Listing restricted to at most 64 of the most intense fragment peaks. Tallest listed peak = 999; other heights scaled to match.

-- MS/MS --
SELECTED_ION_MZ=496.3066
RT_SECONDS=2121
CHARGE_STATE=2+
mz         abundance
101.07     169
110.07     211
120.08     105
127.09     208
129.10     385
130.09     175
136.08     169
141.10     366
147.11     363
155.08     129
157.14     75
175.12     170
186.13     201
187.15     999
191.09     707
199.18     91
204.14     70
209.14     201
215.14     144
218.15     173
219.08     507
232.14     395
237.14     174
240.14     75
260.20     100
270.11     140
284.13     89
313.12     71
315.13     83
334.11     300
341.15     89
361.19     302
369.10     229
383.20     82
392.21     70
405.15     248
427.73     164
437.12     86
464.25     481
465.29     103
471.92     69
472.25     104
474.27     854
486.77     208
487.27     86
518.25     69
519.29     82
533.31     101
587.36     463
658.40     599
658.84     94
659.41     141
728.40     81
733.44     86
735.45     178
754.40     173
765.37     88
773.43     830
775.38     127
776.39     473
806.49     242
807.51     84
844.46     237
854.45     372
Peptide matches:
  K[+57.0215]AYQLALK: very low, 20%
  [+57.0215]-KAYQLALK: very low, 20%
The peaks do not settle the modification site.
Precursor neutral mass: 990.599 Da
Peak annotations under the best match:
y1	147.11
y7	806.49
y6	735.45
y1-NH3	130.09
immonium Y	136.08
y2	260.20
b2-NH3	240.14

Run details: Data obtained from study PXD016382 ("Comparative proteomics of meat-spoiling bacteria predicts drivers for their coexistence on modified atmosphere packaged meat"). Peptides were produced with trypsin as the protease. The instrument was Q Exactive HF-X, and the fragmentation method was HCD.